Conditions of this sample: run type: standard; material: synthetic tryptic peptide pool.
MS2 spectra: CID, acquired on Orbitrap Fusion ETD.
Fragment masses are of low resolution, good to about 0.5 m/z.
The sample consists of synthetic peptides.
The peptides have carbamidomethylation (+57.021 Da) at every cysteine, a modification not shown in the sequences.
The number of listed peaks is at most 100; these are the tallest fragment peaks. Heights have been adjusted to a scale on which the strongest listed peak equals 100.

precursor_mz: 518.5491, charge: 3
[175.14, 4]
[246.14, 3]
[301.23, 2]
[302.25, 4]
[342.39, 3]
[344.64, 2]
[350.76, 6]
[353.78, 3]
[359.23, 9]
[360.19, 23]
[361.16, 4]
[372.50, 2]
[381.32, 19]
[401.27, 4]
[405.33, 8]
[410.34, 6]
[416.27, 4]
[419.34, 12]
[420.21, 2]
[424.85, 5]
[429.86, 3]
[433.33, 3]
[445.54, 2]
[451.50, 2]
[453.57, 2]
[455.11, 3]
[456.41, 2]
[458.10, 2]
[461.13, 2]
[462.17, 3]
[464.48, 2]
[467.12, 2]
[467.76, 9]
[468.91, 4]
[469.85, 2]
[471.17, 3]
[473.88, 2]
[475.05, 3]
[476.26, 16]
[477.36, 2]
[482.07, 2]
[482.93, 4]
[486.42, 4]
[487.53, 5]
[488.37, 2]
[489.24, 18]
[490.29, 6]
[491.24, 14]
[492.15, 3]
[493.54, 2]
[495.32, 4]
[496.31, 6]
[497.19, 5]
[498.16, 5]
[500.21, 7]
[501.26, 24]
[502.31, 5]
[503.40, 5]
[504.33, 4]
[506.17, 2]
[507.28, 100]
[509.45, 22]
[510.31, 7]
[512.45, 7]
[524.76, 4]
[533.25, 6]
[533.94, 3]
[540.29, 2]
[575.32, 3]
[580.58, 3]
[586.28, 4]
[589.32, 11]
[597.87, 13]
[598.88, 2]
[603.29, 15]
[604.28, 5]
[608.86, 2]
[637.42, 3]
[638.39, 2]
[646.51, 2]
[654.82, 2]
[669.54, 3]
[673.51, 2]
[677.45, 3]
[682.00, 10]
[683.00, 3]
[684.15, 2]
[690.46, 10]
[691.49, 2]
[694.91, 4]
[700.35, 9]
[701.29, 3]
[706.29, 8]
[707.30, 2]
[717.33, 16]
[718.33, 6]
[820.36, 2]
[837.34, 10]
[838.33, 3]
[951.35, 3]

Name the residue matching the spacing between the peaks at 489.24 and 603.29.
The interval measures 114.05 and matches asparagine (N), residue mass 114.04.

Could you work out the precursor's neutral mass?
The calculation (m/z − 1.00728) × 3 returns 1552.625 Da.

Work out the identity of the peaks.
y2 246.14, y3 360.19, y4 489.24, y5 603.29, y6 717.33, y6++ 359.23, b6 706.29, b7 837.34, b7++ 419.34, b8 951.35, b8++ 476.26, b10++ 597.87, y6-NH3 700.35, y11++ or b12++ 690.46, y3 iso1 361.16, y4 iso1 490.29, y5 iso1 604.28, y6-NH3 iso1 701.29, b6 iso1 707.30, y6 iso1 718.33, b7 iso1 838.33

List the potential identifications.
SSYHCAMNNENAR - firm, 99%

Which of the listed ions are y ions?
y2, y3, y4, y5 and y6.

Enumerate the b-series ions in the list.
b6, b7, b8 and b10.

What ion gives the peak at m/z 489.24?
At m/z 489.24 the ion is y4, which denotes the last 4 residues (ENAR), charge 1+.